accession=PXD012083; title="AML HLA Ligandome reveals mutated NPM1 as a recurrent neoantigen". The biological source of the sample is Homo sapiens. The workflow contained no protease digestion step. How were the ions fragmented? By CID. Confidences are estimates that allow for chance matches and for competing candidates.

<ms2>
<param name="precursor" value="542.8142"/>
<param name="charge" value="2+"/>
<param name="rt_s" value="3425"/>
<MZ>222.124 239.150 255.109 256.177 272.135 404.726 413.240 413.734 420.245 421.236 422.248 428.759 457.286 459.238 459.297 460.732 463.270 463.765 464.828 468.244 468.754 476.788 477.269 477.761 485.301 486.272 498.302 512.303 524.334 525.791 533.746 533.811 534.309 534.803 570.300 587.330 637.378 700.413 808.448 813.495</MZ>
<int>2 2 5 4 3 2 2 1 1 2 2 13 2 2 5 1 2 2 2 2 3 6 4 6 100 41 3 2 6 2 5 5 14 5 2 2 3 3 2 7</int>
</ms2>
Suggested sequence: DRIIRGNQL (0.90); alternatively DRILRANLN (0.05)
Chemical formula: C45H81N17O14
Monoisotopic mass: 1083.6149 Da
Precursor mass error: -1.0 ppm
Matched intensity: 60%
Bond coverage: 6 of 8
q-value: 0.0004
From protein: COP9 signalosome complex subunit 4 (COPS4, Q9BT78)
Species: Homo sapiens
Fragment assignments (first sequence): y5 587.330 | y6 +I 700.413 | y7 +I 813.495 | y8++ +R 485.301 | b2 +DR 272.135 | b4 +II 498.302 | b7++ +RGN 413.240 | b8++ +Q 477.269 | y5-NH3 570.300 | y8-NH3++ 476.788 | b2-NH3 255.109 | b5-NH3 637.378 | b7-NH3 808.448 | b7-NH3++ 404.726 | b8-NH3++ 468.754 | precursor-H2O++ 533.811 | precursor-NH3++ 534.309